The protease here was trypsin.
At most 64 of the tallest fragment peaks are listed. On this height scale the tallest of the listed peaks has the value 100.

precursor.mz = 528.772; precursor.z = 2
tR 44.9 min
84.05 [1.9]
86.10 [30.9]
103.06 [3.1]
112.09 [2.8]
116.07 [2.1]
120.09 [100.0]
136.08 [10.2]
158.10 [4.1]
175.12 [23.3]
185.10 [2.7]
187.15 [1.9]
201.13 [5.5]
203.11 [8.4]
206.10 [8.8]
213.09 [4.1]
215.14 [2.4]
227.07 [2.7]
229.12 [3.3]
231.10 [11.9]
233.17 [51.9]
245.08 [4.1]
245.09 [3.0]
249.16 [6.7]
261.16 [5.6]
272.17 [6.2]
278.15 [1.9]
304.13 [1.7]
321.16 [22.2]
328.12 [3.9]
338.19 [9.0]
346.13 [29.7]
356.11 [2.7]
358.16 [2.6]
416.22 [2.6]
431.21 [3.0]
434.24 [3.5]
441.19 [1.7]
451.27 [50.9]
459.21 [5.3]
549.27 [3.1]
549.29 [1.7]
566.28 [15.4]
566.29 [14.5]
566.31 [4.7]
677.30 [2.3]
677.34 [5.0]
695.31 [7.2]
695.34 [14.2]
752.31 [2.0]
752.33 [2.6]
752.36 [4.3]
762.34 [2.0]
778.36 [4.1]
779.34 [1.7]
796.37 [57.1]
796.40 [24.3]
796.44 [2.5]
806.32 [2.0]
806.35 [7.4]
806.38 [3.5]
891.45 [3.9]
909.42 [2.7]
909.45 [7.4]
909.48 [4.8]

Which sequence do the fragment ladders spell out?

The neutral mass calculated from the precursor m/z 528.772 and charge 2+ is 1055.529 Da.

y series from the C-terminal end, starting value H2O + H+ (19.018):
y1 175.12: +156.10 = R
y2 338.19: +163.07 = Y
y3 451.27: +113.08 = L/I
y4 566.29: +115.02 = D
y5 695.34: +129.05 = E
y6 796.37: +101.03 = T
Going from the last y ion to the whole peptide (MH+): 260.17 = a gap, perhaps F + L/I

Sequence with mass gaps: [260.17]TEDLYR. Leu and Ile weigh the same, so both are written L.

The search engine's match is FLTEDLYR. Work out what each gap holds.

FL weighs 260.152, for the gap of 260.17.
Peptide mass: 1055.529 Da (calculated).

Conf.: almost certain
Fragment matches: 175.12 -> y1 | 338.19 -> y2 | 451.27 -> y3 | 566.29 -> y4 | 695.34 -> y5 | 796.37 -> y6 | 909.48 -> y7 | 261.16 -> b2 | 158.10 -> y1-NH3 | 321.16 -> y2-NH3 | 434.24 -> y3-NH3 | 549.27 -> y4-NH3 | 677.34 -> y5-H2O | 778.36 -> y6-H2O | 779.34 -> y6-NH3 | 891.45 -> y7-H2O | 233.17 -> a2 | 187.15 -> internal-LT-CO | 203.11 -> internal-TE-CO | 213.09 -> internal-TE-H2O | 215.14 -> internal-LT | 227.07 -> internal-ED-H2O | 231.10 -> internal-TE | 245.08 -> internal-ED | 328.12 -> internal-TED-H2O | 346.13 -> internal-TED | 358.16 -> internal-EDL | 459.21 -> internal-LTED